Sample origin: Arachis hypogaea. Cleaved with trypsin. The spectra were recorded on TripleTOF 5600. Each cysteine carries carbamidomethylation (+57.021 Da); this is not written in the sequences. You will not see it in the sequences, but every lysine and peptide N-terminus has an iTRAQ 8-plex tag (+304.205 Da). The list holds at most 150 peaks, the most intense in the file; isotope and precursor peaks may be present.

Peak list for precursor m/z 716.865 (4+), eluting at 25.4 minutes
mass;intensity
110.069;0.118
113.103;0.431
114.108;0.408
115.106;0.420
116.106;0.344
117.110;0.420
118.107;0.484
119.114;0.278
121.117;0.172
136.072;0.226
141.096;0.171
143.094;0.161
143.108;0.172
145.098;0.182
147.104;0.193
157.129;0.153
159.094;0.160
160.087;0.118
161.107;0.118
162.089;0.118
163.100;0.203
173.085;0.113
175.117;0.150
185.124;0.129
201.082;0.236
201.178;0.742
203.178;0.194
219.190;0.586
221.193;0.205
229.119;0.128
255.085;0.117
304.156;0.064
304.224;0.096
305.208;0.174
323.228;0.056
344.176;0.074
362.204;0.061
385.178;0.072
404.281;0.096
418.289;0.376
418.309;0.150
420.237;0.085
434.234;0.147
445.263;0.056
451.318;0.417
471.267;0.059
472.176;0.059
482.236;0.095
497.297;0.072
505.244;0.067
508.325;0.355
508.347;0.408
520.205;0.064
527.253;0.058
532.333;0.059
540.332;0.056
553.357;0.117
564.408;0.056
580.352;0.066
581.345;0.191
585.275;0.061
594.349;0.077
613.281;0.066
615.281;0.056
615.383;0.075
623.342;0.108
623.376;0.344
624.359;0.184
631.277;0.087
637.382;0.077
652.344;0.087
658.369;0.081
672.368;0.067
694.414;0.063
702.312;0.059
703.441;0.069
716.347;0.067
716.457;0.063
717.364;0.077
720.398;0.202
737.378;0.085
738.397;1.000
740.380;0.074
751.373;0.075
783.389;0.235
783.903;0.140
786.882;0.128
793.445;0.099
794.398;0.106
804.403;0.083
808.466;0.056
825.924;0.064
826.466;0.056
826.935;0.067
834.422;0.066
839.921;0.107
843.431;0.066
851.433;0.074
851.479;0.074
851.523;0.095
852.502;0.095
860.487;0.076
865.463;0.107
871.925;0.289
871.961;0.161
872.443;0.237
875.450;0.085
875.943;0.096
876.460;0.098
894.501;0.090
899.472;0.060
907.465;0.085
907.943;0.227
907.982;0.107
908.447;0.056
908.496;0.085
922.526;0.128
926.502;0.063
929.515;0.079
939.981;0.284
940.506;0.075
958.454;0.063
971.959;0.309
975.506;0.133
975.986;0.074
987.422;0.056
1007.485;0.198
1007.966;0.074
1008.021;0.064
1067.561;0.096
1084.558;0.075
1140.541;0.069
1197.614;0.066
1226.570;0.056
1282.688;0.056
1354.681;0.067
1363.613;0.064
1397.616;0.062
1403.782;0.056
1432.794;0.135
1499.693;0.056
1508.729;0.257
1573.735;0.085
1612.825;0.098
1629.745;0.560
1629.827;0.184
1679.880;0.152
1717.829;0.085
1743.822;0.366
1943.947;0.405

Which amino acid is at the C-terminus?
K = lysine.

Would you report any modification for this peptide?
Yes, it bears oxidation on M3 and oxidation on M8.

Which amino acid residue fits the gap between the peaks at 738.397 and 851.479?
The observed gap, 113.082, agrees with the residue mass of leucine or isoleucine (L/I), 113.084.

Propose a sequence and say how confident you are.
LYM(+15.99)EARPM(+15.99)EDGLAEAIDDGK [firm]

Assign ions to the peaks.
451.318 is y1; 508.347 is y2; 623.376 is y3; 738.397 is y4; 851.479 is y5; 922.526 is y6; 418.289 is b1; 1084.558 is b6; 786.882 is b10++; 1629.745 is b11; 871.925 is b12++; 971.959 is b14++; 1007.485 is b15++; 720.398 is y4-H2O; 793.445 is b4-CH4SO; 1067.561 is b6-NH3; 1508.729 is b10-CH4SO; 553.357 is a2; 113.103 is reporter; 114.108 is reporter; 115.106 is reporter; 116.106 is reporter; 117.110 is reporter; 118.107 is reporter; 119.114 is reporter; 121.117 is reporter

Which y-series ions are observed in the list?
y1, y2, y3, y4, y5 and y6.

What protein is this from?
Tr-type G domain-containing protein (Ahy_B08g091358, A0A444Y212), residues 716 to 735 (shared; other genes: 5).